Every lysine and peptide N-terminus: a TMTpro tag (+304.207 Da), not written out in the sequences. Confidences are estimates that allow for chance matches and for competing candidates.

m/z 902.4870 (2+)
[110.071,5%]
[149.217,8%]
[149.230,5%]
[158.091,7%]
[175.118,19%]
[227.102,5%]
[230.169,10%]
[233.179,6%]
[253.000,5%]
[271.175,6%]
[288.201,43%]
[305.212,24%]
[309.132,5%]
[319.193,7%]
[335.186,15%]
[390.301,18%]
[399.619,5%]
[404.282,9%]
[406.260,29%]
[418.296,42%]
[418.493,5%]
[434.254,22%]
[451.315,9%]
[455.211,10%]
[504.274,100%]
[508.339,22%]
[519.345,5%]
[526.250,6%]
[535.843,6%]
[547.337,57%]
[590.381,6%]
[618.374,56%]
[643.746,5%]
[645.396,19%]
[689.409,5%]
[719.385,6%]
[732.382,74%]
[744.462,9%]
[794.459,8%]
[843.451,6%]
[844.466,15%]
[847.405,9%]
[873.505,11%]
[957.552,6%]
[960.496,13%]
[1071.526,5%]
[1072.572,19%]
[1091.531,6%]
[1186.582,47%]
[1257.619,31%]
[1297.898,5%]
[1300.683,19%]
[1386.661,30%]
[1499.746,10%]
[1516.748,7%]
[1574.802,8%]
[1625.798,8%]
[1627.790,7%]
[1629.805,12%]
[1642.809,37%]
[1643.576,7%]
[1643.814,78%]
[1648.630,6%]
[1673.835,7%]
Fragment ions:
158.091: y1-NH3
175.118: y1
227.102: int(PE)
271.175: y2-NH3
288.201: y2
305.212: intact tag
390.301: a1
418.296: b1
455.211: int(PELD)
504.274: y4
519.345: a2
547.337: b2
590.381: a3
618.374: b3
732.382: y6
844.466: b5
847.405: y7
957.552: b6
960.496: y8
1071.526: y9-H2O
1072.572: b7
1186.582: y10
1257.619: y11
1300.683: b9
1386.661: y12
1516.748: b11
ID: LEAPELDLDSELR
Probability: 0.99
Calculated mass: 1802.9586 Da; Precursor error: +0.4 ppm; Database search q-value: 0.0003; Protein's organism: Mus musculus; Measured neutral mass: 1802.959 Da

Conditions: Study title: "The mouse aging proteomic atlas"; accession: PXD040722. This one is from Mus musculus. The sample: strain: C57BL/6J; genotype: wild type; mixed in run: ages 6, 15, 24 and 30 months. The enzyme used for digestion was trypsin. The peptides were measured on Orbitrap Fusion Lumos.